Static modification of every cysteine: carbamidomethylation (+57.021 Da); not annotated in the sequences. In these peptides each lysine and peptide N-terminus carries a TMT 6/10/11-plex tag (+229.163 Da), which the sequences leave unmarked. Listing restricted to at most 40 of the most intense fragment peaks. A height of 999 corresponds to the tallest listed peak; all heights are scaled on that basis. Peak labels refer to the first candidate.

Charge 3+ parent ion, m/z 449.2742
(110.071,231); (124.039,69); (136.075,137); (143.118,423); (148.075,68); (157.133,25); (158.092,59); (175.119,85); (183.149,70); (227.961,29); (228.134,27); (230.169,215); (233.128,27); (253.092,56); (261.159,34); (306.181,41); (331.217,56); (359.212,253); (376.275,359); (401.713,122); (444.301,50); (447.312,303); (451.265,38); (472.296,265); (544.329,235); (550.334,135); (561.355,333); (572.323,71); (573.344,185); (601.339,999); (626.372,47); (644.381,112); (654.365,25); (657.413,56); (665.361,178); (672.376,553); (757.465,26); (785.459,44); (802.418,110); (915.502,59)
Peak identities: {"y1 +K": 376.275, "y2 +A": 447.312, "y3 +N": 561.355, "b1 +E": 359.212, "b2 +L": 472.296, "b3 +E": 601.339, "b4 +A": 672.376, "b5 +L": 785.459, "y3-NH3": 544.329, "y4-NH3": 657.413, "b4-H2O": 654.365, "a1": 331.217, "a2": 444.301, "a3": 573.344, "a4": 644.381, "a5": 757.465, "internal LN": 228.134, "whole tag": 230.169}
Top candidate: ELEALNAK (very high)
Mods: only the fixed ones
Theoretical neutral mass: 1344.8019 Da
Mass error: -0.8 ppm
Share of listed intensity explained: 66%
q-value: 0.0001
Precursor neutral mass: 1344.801 Da

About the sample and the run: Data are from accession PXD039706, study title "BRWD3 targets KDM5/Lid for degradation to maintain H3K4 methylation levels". Material from Drosophila melanogaster was analysed. Recorded for this sample: material: embryos; time: 18-24 h after egg laying; extract: anti-HA immunoprecipitation; mixed conditions: BRWD3-HA IP and Oregon-R control IP, 3 replicates each. Cleaved with trypsin. Tandem mass spectra were obtained on Orbitrap Fusion by means of HCD fragmentation.